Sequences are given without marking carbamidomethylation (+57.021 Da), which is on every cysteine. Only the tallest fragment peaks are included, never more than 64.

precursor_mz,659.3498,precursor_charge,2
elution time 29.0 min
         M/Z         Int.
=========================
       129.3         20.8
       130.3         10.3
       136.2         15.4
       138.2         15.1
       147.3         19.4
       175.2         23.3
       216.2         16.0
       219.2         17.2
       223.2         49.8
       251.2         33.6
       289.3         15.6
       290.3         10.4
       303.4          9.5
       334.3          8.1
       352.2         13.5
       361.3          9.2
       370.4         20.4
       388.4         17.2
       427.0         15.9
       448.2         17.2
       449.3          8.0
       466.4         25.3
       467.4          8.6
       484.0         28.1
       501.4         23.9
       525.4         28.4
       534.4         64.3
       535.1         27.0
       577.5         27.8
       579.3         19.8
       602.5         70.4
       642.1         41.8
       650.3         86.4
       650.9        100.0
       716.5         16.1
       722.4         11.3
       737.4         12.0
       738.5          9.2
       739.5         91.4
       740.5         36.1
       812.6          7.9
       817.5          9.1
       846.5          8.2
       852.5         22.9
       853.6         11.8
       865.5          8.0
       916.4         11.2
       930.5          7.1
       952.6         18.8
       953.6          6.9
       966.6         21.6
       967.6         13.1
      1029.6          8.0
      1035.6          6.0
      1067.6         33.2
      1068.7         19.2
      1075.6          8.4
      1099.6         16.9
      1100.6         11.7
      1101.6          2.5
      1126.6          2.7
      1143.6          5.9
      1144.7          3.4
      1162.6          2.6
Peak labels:
175.2 → y(1) +R
289.3 → y(2) +N
388.4 → y(3) +V
501.4 → y(4) +L
602.5 → y(5) +T
739.5 → y(6) +H
852.5 → y(7) +L
427.0 → y(7)++
966.6 → y(8) +N
484.0 → y(8)++
1067.6 → y(9) +T
534.4 → y(9)++
251.2 → b(2) +SY
352.2 → b(3) +T
466.4 → b(4) +N
579.3 → b(5) +L
716.5 → b(6) +H
817.5 → b(7) +T
930.5 → b(8) +L
1029.6 → b(9) +V
1143.6 → b(10) +N
722.4 → y(6)-NH3
448.2 → b(4)-H2O
1126.6 → b(10)-NH3
223.2 → a(2)
370.4 → y(6)++ or y(3)-H2O
650.3 → parent-H2O++
136.2 → imm(Y)
467.4 → b(4) 13C
740.5 → y(6) 13C
853.6 → y(7) 13C
967.6 → y(8) 13C
1068.7 → y(9) 13C
1144.7 → b(10) 13C
Sequence: SYTNLHTLVNR [high]
Mods: none
Molecular formula: C57H92N18O18
Theoretical neutral mass: 1316.6837 Da
Mass error: +1.0 ppm
Bonds covered: 9 of 10
Neutral mass: 1316.685 Da
Residues the ladder does not order: S1-Y2

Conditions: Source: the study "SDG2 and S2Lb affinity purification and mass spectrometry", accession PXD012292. Derived from Arabidopsis thaliana. The sample: material: seedlings; time: 10 days old. Proteins were proteolysed with trypsin. The mass spectrometer was Orbitrap Fusion. Fragment m/z values are accurate only to about 0.5.